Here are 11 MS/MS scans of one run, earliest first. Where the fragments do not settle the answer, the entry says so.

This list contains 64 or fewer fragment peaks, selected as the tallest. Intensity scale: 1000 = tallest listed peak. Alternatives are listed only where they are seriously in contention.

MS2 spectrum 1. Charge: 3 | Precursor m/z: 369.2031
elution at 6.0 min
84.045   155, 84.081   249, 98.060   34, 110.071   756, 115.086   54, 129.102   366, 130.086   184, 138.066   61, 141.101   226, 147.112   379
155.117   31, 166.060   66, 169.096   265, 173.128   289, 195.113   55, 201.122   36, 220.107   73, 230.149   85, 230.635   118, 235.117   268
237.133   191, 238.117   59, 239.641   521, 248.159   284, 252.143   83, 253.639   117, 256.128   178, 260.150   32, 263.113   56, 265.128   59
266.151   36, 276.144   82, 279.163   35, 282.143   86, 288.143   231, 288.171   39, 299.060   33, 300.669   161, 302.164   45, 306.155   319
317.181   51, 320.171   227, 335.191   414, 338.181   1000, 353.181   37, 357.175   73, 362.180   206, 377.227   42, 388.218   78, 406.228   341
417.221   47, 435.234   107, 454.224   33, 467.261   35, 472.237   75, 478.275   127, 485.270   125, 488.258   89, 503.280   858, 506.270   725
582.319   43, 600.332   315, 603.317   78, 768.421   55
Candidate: TVHPAPPASTK
Confidence: confident
Other candidates: none
Elemental formula: C49H80N14O15
Calculated mass: 1104.5928 Da
Organism: Nitrospira moscoviensis
Precursor neutral mass: 1104.587 Da
Labelled peaks: 84.081 immonium K-NH3; 110.071 immonium H; 129.102 y(1)-H2O; 130.086 y(1)-NH3; 141.101 int PA-CO; 147.112 y(1); 169.096 int PA; 173.128 a(2); 195.113 int PP; 201.122 b(2); 230.149 y(2)-H2O; 235.117 int HP; 237.133 int VH; 238.117 int PAS-H2O; 248.159 y(2); 252.143 y(5) 2+; 253.639 b(5) 2+; 256.128 int PAS; 266.151 int PAP; 300.669 y(6) 2+; 302.164 b(6) 2+; 306.155 int HPA; 317.181 y(3)-H2O; 320.171 b(3)-H2O; 335.191 y(3); 338.181 b(3); 353.181 int PPAS; 357.175 int PAST; 388.218 y(4)-H2O; 406.228 y(4); 417.221 b(4)-H2O; 435.234 b(4); 454.224 int PPAST; 478.275 a(5); 485.270 y(5)-H2O; 488.258 b(5)-H2O; 503.280 y(5); 506.270 b(5); 582.319 y(6)-H2O; 600.332 y(6); 603.317 b(6); 768.421 y(8)

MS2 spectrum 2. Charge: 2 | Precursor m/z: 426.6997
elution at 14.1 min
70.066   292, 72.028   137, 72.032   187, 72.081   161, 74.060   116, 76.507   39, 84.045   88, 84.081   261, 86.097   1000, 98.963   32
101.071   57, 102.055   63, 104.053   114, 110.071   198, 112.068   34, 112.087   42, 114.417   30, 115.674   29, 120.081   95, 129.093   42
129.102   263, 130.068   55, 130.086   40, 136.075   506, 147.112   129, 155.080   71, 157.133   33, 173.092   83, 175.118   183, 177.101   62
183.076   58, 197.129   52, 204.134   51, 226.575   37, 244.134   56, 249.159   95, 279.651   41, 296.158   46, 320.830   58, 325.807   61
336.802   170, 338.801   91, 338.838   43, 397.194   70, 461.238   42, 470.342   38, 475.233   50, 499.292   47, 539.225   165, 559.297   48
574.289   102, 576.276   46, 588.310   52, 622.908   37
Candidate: EALGM(+15.99)MGK
Confidence: tentative
Other candidates: EALGMM(+15.99)GK (tentative)
Organism: Nitrospira moscoviensis
Precursor neutral mass: 851.385 Da
Labelled peaks, taking the likeliest candidate: 84.045 immonium E-H2O; 84.081 immonium K-NH3; 86.097 immonium L/I; 102.055 a(1); 104.053 immonium M; 129.102 y(1)-H2O; 130.086 y(1)-NH3; 147.112 y(1); 173.092 a(2); 183.076 b(2)-H2O; 204.134 y(2); 296.158 b(3)-H2O; 475.233 y(5)-CH4SO; 539.225 y(5)

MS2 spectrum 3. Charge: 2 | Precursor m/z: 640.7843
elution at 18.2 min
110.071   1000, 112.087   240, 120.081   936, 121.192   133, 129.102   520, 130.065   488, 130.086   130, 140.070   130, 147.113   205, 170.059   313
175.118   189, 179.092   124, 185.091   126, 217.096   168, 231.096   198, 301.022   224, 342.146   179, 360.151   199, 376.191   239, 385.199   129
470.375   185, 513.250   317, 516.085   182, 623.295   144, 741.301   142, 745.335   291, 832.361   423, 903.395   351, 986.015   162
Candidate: ETFASTMHGSGR
Confidence: confident
Other candidates: none
Elemental formula: C52H81N17O19S
Calculated mass: 1279.5615 Da
Organism: Nitrospira moscoviensis
Precursor neutral mass: 1279.554 Da
Labelled peaks: 110.071 immonium H; 112.087 immonium R-NH3; 120.081 immonium F; 175.118 y(1); 231.096 b(2); 360.151 b(3)-H2O; 376.191 y(4); 513.250 y(5); 745.335 y(7); 832.361 y(8); 903.395 y(9)

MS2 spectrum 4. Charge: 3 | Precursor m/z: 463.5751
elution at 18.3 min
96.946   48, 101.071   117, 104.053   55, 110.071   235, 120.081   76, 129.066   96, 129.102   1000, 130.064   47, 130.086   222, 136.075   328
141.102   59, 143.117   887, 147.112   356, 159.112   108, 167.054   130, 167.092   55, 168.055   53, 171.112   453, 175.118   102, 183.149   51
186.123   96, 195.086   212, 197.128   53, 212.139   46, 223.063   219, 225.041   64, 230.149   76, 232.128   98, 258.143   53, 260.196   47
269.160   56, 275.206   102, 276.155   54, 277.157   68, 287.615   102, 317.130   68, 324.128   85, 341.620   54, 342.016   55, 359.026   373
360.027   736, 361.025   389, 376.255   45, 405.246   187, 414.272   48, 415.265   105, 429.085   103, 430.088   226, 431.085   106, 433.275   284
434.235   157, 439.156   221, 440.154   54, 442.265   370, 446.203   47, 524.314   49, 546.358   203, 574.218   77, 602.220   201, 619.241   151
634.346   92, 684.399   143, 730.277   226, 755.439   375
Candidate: GHEDYQIIGTKK
Confidence: confident
Other candidates: none
Elemental formula: C61H97N17O20
Calculated mass: 1387.7096 Da
Organism: Nitrospira moscoviensis
Precursor neutral mass: 1387.703 Da
Labelled peaks: 101.071 immonium Q; 110.071 immonium H; 129.102 y(1)-H2O; 130.086 y(1)-NH3; 136.075 immonium Y; 147.112 y(1); 167.092 a(2); 195.086 b(2); 275.206 y(2); 324.128 b(3); 376.255 y(3); 415.265 y(4)-H2O; 433.275 y(4); 439.156 b(4); 546.358 y(5); 602.220 b(5); 730.277 b(6)

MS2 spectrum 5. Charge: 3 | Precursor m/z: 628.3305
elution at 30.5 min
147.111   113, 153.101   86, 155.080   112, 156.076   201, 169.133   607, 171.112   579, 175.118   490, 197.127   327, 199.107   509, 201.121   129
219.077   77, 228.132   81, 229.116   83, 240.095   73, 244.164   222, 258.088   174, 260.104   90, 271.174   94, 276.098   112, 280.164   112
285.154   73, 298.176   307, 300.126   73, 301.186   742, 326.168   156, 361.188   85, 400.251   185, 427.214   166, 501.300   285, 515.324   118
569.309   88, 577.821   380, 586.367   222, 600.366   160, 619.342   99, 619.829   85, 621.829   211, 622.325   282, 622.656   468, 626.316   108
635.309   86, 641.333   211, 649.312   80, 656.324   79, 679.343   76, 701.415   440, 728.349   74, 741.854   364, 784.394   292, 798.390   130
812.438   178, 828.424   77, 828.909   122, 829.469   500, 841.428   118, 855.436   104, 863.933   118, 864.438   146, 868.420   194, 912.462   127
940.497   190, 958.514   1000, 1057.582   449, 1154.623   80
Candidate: RAALNDREQNEAGGILR
Confidence: confident
Other candidates: none
Elemental formula: C76H131N29O27
Calculated mass: 1881.9769 Da
Organism: Nitrospira moscoviensis
Precursor neutral mass: 1881.970 Da
Labelled peaks: 175.118 y(1); 228.132 int GGI; 271.174 y(2)-NH3; 515.324 y(5); 586.367 y(6); 621.829 y(11) 2+; 622.325 precursor-H2O 3+; 622.656 precursor-NH3 3+; 641.333 b(6); 649.312 b(11) 2+; 679.343 y(12) 2+; 741.854 b(14) 2+; 784.394 y(14)-NH3 2+; 798.390 b(15) 2+; 828.424 y(15) 2+; 855.436 y(16)-NH3 2+; 863.933 y(16) 2+; 864.438 y(16) 2+ isotope
Probable co-eluting peptide: TPVEQTVTVGPK/2 at m/z 628.34, with 147.111 y(1); 199.107 b(2); 244.164 y(2); 298.176 b(3); 301.186 y(3); 400.251 y(4); 427.214 b(4); 501.300 y(5); 600.366 y(6); 656.324 b(6); 701.415 y(7); 829.469 y(8); 958.514 y(9); 1057.582 y(10)

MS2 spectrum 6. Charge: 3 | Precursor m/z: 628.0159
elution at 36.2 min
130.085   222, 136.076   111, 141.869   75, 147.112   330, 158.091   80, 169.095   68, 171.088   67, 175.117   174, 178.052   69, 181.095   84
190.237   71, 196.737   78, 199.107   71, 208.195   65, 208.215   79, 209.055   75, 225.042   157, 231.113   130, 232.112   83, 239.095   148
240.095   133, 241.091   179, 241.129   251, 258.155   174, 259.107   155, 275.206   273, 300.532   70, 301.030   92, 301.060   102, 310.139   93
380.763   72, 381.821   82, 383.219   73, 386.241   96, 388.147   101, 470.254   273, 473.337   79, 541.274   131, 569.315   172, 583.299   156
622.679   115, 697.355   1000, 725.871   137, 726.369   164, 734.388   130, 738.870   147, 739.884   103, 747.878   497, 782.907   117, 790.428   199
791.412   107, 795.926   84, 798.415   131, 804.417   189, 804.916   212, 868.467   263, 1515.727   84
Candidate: TRPADRLEPELDTIKK
Confidence: confident
Other candidates: none
Elemental formula: C81H140N24O27
Calculated mass: 1881.0320 Da
Organism: Nitrospira moscoviensis
Precursor neutral mass: 1881.026 Da
Labelled peaks: 130.085 y(1)-NH3; 147.112 y(1); 169.095 int PA; 241.129 b(2)-NH3; 258.155 b(2); 275.206 y(2); 470.254 b(8) 2+; 541.274 b(5); 583.299 b(10) 2+; 697.355 b(12) 2+; 738.870 b(13)-H2O 2+; 747.878 b(13) 2+; 804.417 b(14) 2+; 804.916 b(14) 2+ isotope; 868.467 b(15) 2+

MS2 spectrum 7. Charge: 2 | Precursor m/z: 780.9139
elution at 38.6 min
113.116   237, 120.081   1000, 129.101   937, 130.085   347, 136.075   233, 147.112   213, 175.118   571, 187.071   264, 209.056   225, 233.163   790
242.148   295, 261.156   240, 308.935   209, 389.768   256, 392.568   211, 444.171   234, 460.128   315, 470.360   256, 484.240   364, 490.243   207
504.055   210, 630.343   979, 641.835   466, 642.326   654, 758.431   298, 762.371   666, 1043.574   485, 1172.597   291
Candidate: FLQEGEVKPLGSEK
Confidence: fairly confident
Other candidates: none
Elemental formula: C70H113N17O23
Calculated mass: 1559.8195 Da
Organism: Nitrospira moscoviensis
Precursor neutral mass: 1559.813 Da
Labelled peaks: 120.081 immonium F; 129.101 y(1)-H2O; 130.085 y(1)-NH3; 147.112 y(1); 187.071 int EG; 233.163 a(2); 242.148 int LQ; 261.156 b(2); 444.171 int QEGE; 630.343 y(6); 641.835 y(12)-H2O 2+; 642.326 y(12)-NH3 2+; 758.431 y(7); 1043.574 y(10); 1172.597 y(11)

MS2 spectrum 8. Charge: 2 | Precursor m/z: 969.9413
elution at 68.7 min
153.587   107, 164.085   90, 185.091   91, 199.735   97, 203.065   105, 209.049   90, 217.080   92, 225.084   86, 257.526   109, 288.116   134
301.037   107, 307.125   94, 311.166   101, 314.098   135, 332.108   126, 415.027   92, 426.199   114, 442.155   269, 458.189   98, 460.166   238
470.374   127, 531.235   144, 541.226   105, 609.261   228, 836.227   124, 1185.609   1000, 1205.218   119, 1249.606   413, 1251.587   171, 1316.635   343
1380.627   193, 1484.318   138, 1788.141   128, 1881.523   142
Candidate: DSEAGVMPSETLLTEM(+15.99)GR
Confidence: fairly confident
Other candidates: none
Elemental formula: C78H131N21O32S2
Calculated mass: 1937.8710 Da
Organism: Nitrospira moscoviensis
Precursor neutral mass: 1937.868 Da
Labelled peaks: 203.065 b(2); 288.116 int SEA; 314.098 b(3)-H2O; 332.108 b(3); 442.155 b(5)-H2O; 460.166 b(5); 541.226 b(6)-H2O; 609.261 y(5); 1185.609 y(11)-CH4SO; 1249.606 y(11)

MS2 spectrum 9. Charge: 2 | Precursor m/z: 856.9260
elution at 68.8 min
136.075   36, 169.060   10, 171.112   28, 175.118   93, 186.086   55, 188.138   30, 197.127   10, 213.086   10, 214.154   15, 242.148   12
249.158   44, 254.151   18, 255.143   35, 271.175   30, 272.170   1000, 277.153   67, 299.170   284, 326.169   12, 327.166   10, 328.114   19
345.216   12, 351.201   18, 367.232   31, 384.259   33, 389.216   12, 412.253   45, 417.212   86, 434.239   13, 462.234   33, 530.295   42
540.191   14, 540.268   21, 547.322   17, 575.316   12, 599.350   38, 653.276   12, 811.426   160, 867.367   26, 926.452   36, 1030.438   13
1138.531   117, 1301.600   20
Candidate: LGQLYPDDPDIVDPR
Confidence: confident
Other candidates: none
Elemental formula: C76H117N19O26
Calculated mass: 1711.8417 Da
Organism: Nitrospira moscoviensis
Precursor neutral mass: 1711.837 Da
Labelled peaks: 136.075 immonium Y; 171.112 b(2); 175.118 y(1); 186.086 int GQ; 213.086 int PD; 214.154 int QL-CO; 242.148 int QL; 249.158 int LY-CO; 255.143 y(2)-NH3; 271.175 a(3); 272.170 y(2); 277.153 int LY; 299.170 b(3); 326.169 int PDI; 328.114 int PDD; 384.259 a(4); 412.253 b(4); 462.234 int GQLY; 540.191 int PDDPD; 540.268 int PDIVD; 547.322 a(5); 575.316 b(5); 599.350 y(5); 653.276 int PDDPDI; 811.426 y(7); 926.452 y(8); 1138.531 y(10); 1301.600 y(11)

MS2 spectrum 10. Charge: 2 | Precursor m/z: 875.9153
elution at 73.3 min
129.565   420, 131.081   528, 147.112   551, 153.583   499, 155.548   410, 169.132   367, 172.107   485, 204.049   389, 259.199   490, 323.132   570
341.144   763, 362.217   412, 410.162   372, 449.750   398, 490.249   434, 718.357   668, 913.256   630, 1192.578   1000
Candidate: QAGTSNPVFMLDEVDK
Confidence: fairly confident
Other candidates: none
Elemental formula: C75H119N19O27S
Calculated mass: 1749.8244 Da
Organism: Nitrospira moscoviensis
Precursor neutral mass: 1749.816 Da
Labelled peaks: 147.112 y(1); 172.107 a(2); 341.144 b(4)-NH3; 490.249 y(4); 718.357 y(6); 1192.578 y(10)

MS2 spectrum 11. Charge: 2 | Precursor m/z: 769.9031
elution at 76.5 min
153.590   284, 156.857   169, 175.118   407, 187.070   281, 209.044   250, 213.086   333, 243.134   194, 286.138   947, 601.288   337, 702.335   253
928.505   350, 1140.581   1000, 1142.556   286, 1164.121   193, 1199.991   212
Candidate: ADVIPDLLTPEEAR
Confidence: confident
Other candidates: none
Elemental formula: C67H111N17O24
Calculated mass: 1537.7988 Da
Organism: Nitrospira moscoviensis
Precursor neutral mass: 1537.792 Da
Labelled peaks: 175.118 y(1); 187.070 b(2); 213.086 int PD; 286.138 b(3); 601.288 y(5); 702.335 y(6); 928.505 y(8); 1140.581 y(10)

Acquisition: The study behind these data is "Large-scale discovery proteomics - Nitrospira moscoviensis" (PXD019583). The sample originates from Nitrospira moscoviensis. Recorded for this sample: run type: fraction series; strain: M-1; genome: NZ_CP011801.1; material: cells; medium: NOB mineral salts medium with nitrite; setting: membrane bioreactor, steady state; extract: soluble protein fraction, high pH reversed-phase fractionated; fraction: high pH fraction 3. For digestion, trypsin was used. Instrument used: Q Exactive.